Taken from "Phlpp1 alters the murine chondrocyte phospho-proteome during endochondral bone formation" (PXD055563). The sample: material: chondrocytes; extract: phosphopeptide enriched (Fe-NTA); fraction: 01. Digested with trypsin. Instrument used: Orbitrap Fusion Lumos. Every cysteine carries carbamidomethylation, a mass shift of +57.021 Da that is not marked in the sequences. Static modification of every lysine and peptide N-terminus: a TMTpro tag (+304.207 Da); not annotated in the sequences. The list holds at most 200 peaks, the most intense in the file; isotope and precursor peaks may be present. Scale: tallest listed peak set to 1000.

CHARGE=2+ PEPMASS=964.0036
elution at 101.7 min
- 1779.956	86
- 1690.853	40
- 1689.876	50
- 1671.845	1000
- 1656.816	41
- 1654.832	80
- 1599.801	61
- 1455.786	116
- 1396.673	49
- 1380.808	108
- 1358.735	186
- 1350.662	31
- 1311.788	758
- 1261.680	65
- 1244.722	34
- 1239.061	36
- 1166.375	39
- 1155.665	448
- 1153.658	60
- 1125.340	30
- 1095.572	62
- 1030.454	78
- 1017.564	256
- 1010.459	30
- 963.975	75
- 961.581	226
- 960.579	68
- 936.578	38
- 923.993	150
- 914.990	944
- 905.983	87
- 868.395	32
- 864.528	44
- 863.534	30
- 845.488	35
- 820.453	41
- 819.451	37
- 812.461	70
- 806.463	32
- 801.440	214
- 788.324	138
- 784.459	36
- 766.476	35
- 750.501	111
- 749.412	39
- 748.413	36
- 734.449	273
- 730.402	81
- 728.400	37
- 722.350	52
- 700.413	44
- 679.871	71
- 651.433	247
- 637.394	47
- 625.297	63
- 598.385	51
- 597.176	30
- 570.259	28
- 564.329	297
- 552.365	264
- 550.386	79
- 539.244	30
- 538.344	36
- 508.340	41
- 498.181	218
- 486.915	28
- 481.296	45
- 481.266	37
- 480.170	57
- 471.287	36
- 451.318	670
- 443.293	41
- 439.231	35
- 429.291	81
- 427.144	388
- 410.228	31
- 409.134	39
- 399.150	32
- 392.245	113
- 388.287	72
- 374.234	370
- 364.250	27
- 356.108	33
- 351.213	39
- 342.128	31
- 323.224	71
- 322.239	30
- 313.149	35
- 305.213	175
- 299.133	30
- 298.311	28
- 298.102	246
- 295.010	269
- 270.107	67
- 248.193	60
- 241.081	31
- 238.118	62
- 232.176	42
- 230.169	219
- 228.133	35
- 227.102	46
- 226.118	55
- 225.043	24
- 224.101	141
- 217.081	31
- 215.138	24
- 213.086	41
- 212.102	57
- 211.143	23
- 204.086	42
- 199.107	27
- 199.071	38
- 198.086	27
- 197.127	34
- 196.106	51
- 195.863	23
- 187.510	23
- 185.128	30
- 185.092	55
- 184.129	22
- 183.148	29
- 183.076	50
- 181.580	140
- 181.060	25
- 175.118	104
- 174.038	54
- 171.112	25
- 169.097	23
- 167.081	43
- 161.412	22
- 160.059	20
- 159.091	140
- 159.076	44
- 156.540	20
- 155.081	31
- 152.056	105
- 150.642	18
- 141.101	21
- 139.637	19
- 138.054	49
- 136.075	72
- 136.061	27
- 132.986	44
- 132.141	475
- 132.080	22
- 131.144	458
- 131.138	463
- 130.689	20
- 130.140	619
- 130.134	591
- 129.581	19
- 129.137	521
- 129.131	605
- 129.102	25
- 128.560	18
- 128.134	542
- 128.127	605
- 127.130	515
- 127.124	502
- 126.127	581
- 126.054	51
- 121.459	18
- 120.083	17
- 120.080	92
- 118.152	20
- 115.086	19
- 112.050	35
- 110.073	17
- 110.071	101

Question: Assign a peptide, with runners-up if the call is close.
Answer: S(ph)PPPFPGEPWK
How sure: 0.99

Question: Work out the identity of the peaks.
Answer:
451.32: y1+
130.14: reporter
128.13: reporter
129.13: reporter
130.13: reporter
126.13: reporter
128.13: reporter
129.14: reporter
127.13: reporter
127.12: reporter
132.14: reporter
131.14: reporter
131.14: reporter
734.45: y3+
1017.56: y6+
1358.74: y9+
305.21: cleaved tag
159.09: Imm-W
1455.79: y10+
120.08: Imm-F
679.87: y9++
812.46: b5-H3PO4+
1261.68: y8+
1095.57: b8-H3PO4+
637.39: y2+
728.40: y10++
471.29: b2-H3PO4+
845.49: y4-H2O+

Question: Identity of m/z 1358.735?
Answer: m/z 1358.735 = y9+; the last 9 residues (PPFPGEPWK), charge 1+.

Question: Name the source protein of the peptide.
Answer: Heat shock protein beta-8 (Hspb8, Q9JK92), residues 87 to 97.

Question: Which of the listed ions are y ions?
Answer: y1, y2, y3, y6, y8, y9 and y10.